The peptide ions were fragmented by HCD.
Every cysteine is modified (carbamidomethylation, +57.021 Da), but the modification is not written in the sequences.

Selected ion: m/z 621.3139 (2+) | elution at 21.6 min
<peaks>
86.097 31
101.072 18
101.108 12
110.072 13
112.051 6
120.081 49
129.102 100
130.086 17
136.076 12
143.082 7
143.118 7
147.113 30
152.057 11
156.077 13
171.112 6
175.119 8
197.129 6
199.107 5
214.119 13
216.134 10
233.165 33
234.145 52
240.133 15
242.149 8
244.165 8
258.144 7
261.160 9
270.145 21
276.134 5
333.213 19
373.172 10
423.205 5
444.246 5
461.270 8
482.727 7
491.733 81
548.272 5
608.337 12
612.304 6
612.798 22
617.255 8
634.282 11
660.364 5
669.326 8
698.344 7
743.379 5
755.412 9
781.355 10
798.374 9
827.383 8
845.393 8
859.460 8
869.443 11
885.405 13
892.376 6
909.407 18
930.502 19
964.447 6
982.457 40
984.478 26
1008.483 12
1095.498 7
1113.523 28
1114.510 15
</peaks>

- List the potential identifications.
  KEDNFFQVSK, high

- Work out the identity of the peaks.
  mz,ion
147.11,y1
234.15,y2
333.21,y3
461.27,y4
608.34,y5
755.41,y6
869.44,y7
984.48,y8
1113.52,y9
258.14,b2
373.17,b3
634.28,b5
781.36,b6
909.41,b7
1008.48,b8
1095.50,b9
129.10,y1-H2O
130.09,y1-NH3
216.13,y2-H2O
444.25,y4-NH3
240.13,b2-H2O
617.26,b5-NH3
892.38,b7-NH3
101.11,a1
612.30,precursor-H2O²⁺
612.80,precursor-NH3²⁺
276.13,FQ internal
423.21,FFQ internal
101.07,immonium Q
120.08,immonium F

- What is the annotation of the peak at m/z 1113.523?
  The ion at m/z 1113.523 is y9, corresponding to the last 9 residues (EDNFFQVSK), charge 1+.

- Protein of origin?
  Riboflavin kinase (RFK, Q969G6), residues 139 to 148.

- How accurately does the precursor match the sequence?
  The deviation from the calculated m/z of 621.3117 is +3.6 ppm.

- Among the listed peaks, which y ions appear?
  y1, y2, y3, y4, y5, y6, y7, y8 and y9.